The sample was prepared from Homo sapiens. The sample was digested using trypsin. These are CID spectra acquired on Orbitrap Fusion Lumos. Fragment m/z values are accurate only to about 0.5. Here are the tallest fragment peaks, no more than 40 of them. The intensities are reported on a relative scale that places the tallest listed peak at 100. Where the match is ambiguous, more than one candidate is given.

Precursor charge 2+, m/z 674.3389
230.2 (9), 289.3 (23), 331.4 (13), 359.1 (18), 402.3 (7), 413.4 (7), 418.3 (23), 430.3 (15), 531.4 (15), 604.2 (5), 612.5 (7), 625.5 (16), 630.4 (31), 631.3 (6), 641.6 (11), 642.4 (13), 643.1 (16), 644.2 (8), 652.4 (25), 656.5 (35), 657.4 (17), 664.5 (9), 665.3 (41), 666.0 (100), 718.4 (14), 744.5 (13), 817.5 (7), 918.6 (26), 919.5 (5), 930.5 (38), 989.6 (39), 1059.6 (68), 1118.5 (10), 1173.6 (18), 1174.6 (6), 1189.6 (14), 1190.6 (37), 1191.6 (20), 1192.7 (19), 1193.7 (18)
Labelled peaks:
| m/z | ion |
|---|---|
| 289.3 | y_2 |
| 418.3 | y_3 |
| 718.4 | y_6 |
| 817.5 | y_7 |
| 918.6 | y_8 |
| 989.6 | y_9 |
| 430.3 | b_2 |
| 531.4 | b_3 |
| 630.4 | b_4 |
| 744.5 | b_5 |
| 930.5 | b_7 |
| 1059.6 | b_8 |
| 1173.6 | b_9 |
| 413.4 | b_2-NH3 |
| 612.5 | b_4-H2O |
| 331.4 | a_1 |
| 402.3 | a_2 |
| 665.3 | parent-H2O++ |
| 631.3 | b_4 isotope |
| 919.5 | y_8 isotope |
| 1174.6 | b_9 isotope |
Hits:
1) [TMT6plex]-EATVNGEENR - very strong, 99%
Mods: a TMT 6/10/11-plex tag on the N-terminus
Formula: C51[13C]4H91N16[15N]O22
Cleavages seen: 8 of 9
Precursor neutral mass: 1346.663 Da
Order not fixed by the main ion series: G6-E7